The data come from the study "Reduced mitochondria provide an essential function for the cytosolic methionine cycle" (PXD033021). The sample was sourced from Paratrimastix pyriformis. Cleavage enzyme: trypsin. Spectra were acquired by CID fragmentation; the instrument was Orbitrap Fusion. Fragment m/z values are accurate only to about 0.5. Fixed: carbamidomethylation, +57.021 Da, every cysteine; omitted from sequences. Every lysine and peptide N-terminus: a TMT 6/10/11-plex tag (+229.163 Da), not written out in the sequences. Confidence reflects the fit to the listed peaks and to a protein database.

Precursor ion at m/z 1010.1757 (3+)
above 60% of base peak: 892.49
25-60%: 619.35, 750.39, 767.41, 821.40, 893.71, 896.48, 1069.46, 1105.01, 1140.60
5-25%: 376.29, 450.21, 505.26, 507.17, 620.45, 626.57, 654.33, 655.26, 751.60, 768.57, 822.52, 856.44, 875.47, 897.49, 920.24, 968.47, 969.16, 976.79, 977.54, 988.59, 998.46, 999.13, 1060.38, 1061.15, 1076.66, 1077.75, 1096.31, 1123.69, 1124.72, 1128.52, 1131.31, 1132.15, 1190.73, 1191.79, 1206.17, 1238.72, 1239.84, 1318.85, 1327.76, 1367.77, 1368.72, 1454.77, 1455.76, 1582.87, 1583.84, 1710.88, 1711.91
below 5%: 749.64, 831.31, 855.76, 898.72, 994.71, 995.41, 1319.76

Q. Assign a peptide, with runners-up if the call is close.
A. GYGFIELNDESQQQNAIAAMNEK - confident

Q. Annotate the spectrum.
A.
m/z 376.29: y1+
m/z 505.26: y2+
m/z 619.35: y3+
m/z 750.39: y4+
m/z 821.40: y5+
m/z 892.49: y6+
m/z 1076.66: y8+
m/z 1190.73: y9+
m/z 1318.85: y10+
m/z 831.31: y13++
m/z 450.21: b2+
m/z 507.17: b3+
m/z 654.33: b4+
m/z 767.41: b5+
m/z 896.48: b6+
m/z 1123.69: b8+
m/z 1238.72: b9+
m/z 1367.77: b10+
m/z 1454.77: b11+
m/z 1582.87: b12+
m/z 1710.88: b13+
m/z 920.24: b14++
m/z 1069.46: b17++
m/z 1105.01: b18++
m/z 875.47: y6-NH3+
m/z 988.59: y7-NH3+
m/z 620.45: y3+ 13C
m/z 655.26: b4+ 13C
m/z 768.57: b5+ 13C
m/z 822.52: y5+ 13C
m/z 897.49: b6+ 13C
m/z 1077.75: y8+ 13C
m/z 1124.72: b8+ 13C
m/z 1191.79: y9+ 13C
m/z 1239.84: b9+ 13C
m/z 1319.76: y10+ 13C
m/z 1368.72: b10+ 13C
m/z 1583.84: b12+ 13C
m/z 1711.91: b13+ 13C

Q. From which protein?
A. Glycine-rich RNA binding protein (PAPYR_9071, A0ABQ8U990), residues 491 to 513.

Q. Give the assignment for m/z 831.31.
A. Assignment for m/z 831.31: y13++, i.e. the last 13 residues (SQQQNAIAAMNEK), charge 2+.